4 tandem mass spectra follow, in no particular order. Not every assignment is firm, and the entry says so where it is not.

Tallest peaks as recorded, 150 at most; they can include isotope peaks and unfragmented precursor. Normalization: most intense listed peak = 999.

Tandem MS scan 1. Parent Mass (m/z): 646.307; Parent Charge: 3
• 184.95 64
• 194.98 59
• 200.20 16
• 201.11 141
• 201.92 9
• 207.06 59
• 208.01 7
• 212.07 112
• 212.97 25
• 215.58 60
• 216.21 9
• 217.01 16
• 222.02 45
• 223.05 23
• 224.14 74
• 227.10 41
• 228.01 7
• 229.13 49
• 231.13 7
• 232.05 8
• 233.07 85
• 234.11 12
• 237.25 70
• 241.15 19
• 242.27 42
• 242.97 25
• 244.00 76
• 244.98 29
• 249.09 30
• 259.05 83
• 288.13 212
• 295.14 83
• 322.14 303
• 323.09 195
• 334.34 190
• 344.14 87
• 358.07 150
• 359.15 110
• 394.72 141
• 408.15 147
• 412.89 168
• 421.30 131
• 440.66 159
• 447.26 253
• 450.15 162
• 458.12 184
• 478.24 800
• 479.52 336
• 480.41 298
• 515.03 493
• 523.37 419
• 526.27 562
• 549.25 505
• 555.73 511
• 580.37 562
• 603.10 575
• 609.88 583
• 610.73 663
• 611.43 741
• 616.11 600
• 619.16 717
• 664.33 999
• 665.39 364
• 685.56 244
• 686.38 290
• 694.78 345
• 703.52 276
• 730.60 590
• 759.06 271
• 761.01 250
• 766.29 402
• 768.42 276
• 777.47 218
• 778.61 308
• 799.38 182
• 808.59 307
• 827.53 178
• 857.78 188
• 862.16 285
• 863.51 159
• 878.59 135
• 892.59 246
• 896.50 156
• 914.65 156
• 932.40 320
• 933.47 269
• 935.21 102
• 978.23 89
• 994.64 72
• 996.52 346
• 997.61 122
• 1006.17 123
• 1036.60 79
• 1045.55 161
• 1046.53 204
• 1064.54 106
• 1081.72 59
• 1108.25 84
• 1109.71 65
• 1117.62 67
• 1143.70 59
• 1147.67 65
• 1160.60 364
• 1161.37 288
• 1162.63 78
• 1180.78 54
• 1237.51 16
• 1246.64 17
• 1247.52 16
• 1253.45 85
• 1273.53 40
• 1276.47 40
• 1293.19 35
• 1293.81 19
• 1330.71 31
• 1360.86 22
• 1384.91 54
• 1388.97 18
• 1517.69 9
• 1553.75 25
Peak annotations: 322.14 y_2, 421.30 y_3, 478.24 y_4, 549.25 y_5, 664.33 y_6, 777.47 y_7, 616.11 b_5, 932.40 b_9, 523.37 b_10++, 1160.60 b_11, 1273.53 b_12, 694.78 b_13++, 730.60 b_14++, 759.06 b_15++, 808.59 b_16++, 799.38 b_16-H2O++, 1045.55 b_10 or y_10-NH3, 665.39 y_6 isotope
Sequences that fit:
1. IVDQC(+57.02)SN(+0.98)GGLDLDAGVFR (leaning)

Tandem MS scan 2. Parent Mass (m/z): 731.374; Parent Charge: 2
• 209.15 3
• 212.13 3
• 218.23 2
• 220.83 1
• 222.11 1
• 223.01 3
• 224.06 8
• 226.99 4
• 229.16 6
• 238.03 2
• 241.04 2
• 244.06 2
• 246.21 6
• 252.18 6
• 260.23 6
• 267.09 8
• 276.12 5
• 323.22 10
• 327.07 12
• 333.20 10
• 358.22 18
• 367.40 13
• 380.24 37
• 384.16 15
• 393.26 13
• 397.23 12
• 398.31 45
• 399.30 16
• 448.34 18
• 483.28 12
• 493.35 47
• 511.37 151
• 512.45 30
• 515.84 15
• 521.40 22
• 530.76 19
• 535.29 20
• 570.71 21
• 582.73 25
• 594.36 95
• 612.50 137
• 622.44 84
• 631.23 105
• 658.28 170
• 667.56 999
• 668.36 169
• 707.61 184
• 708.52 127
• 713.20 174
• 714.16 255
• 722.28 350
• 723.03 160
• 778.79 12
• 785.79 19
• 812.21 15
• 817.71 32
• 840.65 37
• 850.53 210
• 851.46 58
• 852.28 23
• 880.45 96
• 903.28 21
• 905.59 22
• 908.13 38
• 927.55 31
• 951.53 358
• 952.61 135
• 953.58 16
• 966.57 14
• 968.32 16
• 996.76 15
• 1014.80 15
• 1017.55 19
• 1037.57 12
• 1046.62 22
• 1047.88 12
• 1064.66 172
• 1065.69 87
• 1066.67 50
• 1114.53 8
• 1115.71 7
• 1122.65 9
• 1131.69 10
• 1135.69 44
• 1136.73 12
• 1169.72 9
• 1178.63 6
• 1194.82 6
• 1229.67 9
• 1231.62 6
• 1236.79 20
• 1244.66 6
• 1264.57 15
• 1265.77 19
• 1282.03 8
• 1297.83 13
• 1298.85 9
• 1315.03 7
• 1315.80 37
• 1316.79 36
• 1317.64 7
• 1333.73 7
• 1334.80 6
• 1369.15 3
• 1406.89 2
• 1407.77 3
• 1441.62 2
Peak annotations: 535.29 y_5, 622.44 y_6, 850.53 y_8, 951.53 y_9, 1064.66 y_10, 1135.69 y_11, 667.56 y_13++, 398.31 b_5, 511.37 b_6, 612.50 b_7, 840.65 b_9, 927.55 b_10, 1046.62 y_10-H2O, 380.24 b_5-H2O, 493.35 b_6-H2O, 594.36 b_7-H2O, 707.61 b_8-H2O, 722.28 precursor-H2O++, 399.30 b_5 isotope, 512.45 b_6 isotope, 851.46 y_8 isotope, 952.61 y_9 isotope, 1065.69 y_10 isotope, 1136.73 y_11 isotope
Sequences that fit:
1. GAPTALTIDSSS(+27.99)SVK (leaning)
2. GAPTALTIDSSSS(+27.99)VK (doubtful)
Too few site-determining ions to place the modification firmly.

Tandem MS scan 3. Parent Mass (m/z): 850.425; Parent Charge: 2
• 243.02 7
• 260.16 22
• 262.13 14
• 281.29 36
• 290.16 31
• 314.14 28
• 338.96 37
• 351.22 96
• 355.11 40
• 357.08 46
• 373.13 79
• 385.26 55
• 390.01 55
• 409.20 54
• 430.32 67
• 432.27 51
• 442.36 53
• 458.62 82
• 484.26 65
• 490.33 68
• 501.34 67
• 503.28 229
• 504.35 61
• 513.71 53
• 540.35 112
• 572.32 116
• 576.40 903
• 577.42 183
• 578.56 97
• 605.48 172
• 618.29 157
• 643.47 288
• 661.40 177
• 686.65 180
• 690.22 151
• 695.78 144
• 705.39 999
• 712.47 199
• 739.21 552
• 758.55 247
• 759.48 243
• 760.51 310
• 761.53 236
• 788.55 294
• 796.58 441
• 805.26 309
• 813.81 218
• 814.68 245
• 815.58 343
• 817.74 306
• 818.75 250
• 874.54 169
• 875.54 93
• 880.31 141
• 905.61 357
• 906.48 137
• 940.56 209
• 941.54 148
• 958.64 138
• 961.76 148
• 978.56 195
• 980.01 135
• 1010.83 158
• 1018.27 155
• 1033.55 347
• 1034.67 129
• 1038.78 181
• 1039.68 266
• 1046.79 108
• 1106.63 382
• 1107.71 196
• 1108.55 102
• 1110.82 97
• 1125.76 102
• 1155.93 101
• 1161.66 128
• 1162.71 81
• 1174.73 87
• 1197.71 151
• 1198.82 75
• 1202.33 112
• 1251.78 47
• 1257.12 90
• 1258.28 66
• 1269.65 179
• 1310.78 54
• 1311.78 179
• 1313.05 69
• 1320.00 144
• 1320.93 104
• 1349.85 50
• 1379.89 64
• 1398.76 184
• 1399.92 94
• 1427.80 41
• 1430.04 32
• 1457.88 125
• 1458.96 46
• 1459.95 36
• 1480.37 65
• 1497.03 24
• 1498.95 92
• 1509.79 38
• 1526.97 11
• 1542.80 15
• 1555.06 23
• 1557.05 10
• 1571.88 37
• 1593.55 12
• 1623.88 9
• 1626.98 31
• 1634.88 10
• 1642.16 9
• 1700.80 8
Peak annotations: 351.22 y_3, 576.40 y_5, 940.56 y_8, 1039.68 y_9, 1197.71 y_11, 1310.78 y_12, 1457.88 y_13, 503.28 b_4, 661.40 b_6, 760.51 b_7, 874.54 b_8, 1349.85 b_12, 373.13 b_3-NH3, 572.32 b_5-H2O, 643.47 b_6-H2O, 1106.63 b_10-H2O, 504.35 b_4 isotope, 577.42 y_5 isotope, 875.54 b_8 isotope, 941.54 y_8 isotope, 1107.71 b_10-H2O isotope, 1198.82 y_11 isotope, 1458.96 y_13 isotope
Sequences that fit:
1. (+57.02)-NAFLSAVNSYPQFGK (leaning)

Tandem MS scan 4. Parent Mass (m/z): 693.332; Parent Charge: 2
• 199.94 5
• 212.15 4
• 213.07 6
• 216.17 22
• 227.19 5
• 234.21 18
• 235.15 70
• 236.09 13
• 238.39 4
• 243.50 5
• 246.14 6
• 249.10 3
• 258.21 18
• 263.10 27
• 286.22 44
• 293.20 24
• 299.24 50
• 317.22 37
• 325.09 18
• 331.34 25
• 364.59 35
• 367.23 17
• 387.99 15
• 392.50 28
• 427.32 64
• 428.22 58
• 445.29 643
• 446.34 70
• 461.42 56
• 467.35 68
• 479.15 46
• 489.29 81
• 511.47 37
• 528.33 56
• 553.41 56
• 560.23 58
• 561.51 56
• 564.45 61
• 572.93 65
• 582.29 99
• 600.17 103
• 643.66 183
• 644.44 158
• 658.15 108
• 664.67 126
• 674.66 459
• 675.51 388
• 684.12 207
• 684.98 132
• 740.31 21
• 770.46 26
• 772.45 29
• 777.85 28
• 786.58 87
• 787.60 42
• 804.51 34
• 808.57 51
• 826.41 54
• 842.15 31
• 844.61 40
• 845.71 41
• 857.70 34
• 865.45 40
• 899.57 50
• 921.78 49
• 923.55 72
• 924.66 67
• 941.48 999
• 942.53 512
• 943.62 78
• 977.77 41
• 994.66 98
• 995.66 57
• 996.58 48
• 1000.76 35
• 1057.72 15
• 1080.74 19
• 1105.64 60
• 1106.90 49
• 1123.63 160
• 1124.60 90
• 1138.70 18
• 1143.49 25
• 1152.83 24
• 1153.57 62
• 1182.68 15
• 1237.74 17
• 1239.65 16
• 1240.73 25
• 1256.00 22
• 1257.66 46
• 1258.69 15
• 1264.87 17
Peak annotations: 234.21 y_2, 445.29 y_4, 560.23 y_5, 786.58 y_7, 994.66 y_9, 1123.63 y_10, 600.17 b_5, 826.41 b_7, 941.48 b_8, 1239.65 b_11, 216.17 y_2-H2O, 331.34 y_3-NH3, 427.32 y_4-H2O, 1105.64 y_10-H2O, 582.29 b_5-H2O, 808.57 b_7-H2O, 235.15 a_2, 446.34 y_4 isotope, 787.60 y_7 isotope, 942.53 b_8 isotope, 995.66 y_9 isotope, 1124.60 y_10 isotope
Sequences that fit:
1. VYEADLLDPNSK and a sodium ion in place of a proton (+21.982 Da), position not fixed by the fragments (fairly confident)

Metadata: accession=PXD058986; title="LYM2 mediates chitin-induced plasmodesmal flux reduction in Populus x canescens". Sample species: Populus tremula x Populus alba. The study asks whether poplar LYM2 paralogs and PcLYM2-2 splice variants are made as proteins and bind chitin. Leaf protein extracts of soil-grown grey poplar were enriched on chitin magnetic beads, and the pull-downs were separated by SDS-PAGE, digested in-gel and analysed by LC-MS/MS; there is no control group. Proteolysis was carried out with trypsin. The measurements were made on LTQ Orbitrap Velos. Low-resolution MS/MS; allow 0.5 m/z on fragment masses.